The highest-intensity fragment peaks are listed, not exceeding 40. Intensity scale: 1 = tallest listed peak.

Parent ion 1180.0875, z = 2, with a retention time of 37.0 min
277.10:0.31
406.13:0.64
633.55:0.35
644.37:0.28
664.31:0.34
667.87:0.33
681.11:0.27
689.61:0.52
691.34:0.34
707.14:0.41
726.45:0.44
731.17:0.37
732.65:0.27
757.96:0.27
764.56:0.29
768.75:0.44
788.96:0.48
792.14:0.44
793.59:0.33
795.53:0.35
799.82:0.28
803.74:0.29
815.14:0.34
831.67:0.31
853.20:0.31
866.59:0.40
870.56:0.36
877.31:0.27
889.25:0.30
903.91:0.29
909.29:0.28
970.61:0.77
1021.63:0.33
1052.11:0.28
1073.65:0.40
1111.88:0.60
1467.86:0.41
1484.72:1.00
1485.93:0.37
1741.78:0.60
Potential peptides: {"YLEVLAADPDSSQPEEILNQK": "90%"}
Precursor mass error: +0.6 ppm | Intensity explained: 26% | Bond coverage: 6 of 20 | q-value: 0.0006 | Neutral mass: 2358.160 Da
Labelled peaks: 1484.72 [y13]; 970.61 [y8]; 406.13 [b3]; 1741.78 [y16]; 689.61 [b6]; 277.10 [b2]; 732.65 [a7]

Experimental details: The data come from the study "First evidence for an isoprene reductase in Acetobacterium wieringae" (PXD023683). Experimental condition: organism: enrichment culture (Acetobacterium wieringae and Comamonas sp.); material: cells; medium: H2/bicarbonate minimal medium; treatment: isoprene; time: 10 days. Digestion protease: trypsin. The instrument was Orbitrap Fusion Lumos, and the fragmentation method was HCD. Fragments were measured at unit resolution, so match them within 0.5 m/z.